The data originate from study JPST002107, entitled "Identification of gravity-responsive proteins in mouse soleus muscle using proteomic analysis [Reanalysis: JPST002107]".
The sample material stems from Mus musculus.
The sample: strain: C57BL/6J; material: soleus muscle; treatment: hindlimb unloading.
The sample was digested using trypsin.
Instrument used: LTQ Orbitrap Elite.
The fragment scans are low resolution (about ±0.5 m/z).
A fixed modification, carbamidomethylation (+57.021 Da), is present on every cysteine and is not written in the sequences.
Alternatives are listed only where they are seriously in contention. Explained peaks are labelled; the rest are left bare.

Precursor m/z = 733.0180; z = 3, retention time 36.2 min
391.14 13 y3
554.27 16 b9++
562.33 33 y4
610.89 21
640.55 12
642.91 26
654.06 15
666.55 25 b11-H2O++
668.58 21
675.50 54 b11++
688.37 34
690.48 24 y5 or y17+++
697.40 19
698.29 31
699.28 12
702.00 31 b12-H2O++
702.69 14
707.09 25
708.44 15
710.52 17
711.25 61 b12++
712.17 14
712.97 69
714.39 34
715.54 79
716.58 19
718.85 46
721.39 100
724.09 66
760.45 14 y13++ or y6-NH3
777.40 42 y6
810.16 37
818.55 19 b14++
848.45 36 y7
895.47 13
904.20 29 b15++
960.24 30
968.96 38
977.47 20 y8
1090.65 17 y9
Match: QKYEETQAELEASQK[+43.0058]ESR, possible